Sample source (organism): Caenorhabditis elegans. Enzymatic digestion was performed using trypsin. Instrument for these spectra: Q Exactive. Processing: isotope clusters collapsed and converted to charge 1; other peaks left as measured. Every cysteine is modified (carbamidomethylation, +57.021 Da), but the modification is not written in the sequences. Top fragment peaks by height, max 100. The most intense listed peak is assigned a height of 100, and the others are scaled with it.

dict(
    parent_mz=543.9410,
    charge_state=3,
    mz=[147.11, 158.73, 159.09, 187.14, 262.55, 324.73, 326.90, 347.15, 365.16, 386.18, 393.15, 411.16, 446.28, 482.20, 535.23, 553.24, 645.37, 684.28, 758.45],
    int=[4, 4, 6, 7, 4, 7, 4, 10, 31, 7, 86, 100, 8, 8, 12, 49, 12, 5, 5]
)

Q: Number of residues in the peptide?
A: A total of 15 residues.

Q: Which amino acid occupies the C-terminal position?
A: Lysine, symbol K.

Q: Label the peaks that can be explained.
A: y1 = 147.11, y3 = 446.28, y5 = 645.37, y6 = 758.45, b5 = 482.20, b6 = 553.24, b7 = 684.28, b6-H2O = 535.23, internal AQW = 386.18, imm W = 159.09

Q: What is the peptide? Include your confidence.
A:
1. HGDATAMSTLAQWLK [0.99]

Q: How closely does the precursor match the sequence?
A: The deviation from the calculated m/z of 543.9400 is +1.9 ppm.

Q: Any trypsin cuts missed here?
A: No missed sites.